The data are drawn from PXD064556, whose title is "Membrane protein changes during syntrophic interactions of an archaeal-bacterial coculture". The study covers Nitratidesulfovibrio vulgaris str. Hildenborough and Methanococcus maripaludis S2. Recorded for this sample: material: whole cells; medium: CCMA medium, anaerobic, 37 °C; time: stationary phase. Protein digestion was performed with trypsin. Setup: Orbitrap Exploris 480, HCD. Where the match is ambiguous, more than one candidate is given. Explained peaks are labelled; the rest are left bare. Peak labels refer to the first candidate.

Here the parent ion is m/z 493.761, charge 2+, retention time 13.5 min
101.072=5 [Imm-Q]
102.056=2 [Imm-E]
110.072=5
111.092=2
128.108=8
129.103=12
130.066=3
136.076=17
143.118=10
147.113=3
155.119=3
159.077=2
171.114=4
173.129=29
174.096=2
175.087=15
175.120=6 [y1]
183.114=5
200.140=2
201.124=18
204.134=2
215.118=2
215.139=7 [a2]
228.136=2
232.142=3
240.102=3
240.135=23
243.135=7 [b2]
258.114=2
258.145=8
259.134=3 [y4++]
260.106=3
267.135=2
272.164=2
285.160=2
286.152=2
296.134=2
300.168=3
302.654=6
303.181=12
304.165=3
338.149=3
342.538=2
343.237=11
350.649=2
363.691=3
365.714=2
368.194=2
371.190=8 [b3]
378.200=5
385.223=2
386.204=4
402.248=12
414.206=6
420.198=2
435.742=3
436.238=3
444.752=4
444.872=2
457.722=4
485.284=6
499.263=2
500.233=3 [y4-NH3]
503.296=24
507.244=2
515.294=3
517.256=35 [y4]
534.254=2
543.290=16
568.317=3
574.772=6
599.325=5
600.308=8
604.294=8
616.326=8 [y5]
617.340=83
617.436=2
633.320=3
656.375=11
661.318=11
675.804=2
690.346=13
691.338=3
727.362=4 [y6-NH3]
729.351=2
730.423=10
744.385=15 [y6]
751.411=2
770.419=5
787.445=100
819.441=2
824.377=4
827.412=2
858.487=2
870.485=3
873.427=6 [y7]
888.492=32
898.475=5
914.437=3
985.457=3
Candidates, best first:
1. IEQVPMNR: 0.90
PTMs: none
Calculated monoisotopic mass: 985.5015 Da
Bonds covered: 5 of 7
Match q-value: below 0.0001
Protein match: Flagellar hook-associated protein 2 (DVU_0863, Q72DR6)
Precursor neutral mass: 985.507 Da
Likely interfering peptide: VTGINTVAGR (2+), giving 201.124 is b2, 232.142 is y2, 258.145 is b3, 303.181 is y3, 402.248 is y4, 503.296 is y5, 617.340 is y6, 730.423 is y7, 787.445 is y8, 888.492 is y9